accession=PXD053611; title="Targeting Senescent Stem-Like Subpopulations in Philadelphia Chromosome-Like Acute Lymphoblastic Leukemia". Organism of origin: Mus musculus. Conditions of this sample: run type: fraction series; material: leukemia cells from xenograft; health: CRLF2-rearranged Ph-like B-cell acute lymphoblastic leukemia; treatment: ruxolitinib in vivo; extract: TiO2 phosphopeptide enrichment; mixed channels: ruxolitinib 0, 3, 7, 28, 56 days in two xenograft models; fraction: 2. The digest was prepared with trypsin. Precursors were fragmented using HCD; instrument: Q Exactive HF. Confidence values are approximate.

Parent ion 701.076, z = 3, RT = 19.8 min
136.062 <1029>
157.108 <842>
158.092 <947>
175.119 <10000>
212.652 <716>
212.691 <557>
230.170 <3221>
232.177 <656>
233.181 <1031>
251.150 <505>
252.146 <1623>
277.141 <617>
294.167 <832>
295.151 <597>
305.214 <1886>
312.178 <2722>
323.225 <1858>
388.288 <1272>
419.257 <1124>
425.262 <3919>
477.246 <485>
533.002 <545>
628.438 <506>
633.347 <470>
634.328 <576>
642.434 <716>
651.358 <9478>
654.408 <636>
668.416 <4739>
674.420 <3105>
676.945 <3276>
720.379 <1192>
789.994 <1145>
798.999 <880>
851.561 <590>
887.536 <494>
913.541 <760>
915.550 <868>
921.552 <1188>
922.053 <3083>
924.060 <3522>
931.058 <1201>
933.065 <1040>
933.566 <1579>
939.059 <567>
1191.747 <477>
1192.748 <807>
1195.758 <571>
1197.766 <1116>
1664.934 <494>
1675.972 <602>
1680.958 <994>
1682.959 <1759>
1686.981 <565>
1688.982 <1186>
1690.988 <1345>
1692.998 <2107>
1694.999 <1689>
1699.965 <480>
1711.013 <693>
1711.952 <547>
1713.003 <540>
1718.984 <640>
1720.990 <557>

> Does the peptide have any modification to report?
Yes. Modification entry: a TMTpro tag on the N-terminus, a TMTpro tag on K2, a TMTpro tag on K3 and phosphorylation on S4.

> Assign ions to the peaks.
y1-H2O 157.108
y1-NH3 158.092
y1 175.119
int. IH 251.150
y2-H2O 294.167
y2-NH3 295.151
tag ion 305.214
y2 312.178
b1 419.257
y3 425.262
int. PEIH 477.246
y5-H2O 633.347
y5-NH3 634.328
b3 2+ 642.434
y5 651.358
p-H3PO4 3+ 668.416
b4-H3PO4 2+ 676.945
y6-H3PO4 720.379
b6-H3PO4 2+ 789.994
b2 851.561
y8 1682.959

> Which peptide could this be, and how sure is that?
[TMTpro]-NK[TMTpro]K[TMTpro]S[Phospho]PEIHR
Confidence: almost certain, 99%

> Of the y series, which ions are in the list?
y1, y2, y3, y5 and y8.

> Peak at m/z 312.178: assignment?
The m/z 312.178 peak is y2, meaning the last 2 residues (HR), charge 1+.

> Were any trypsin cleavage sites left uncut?
After K2 and K3; 2 in total.

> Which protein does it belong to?
Thyroid hormone receptor-associated protein 3 (Thrap3, Q569Z6), residues 666 to 674.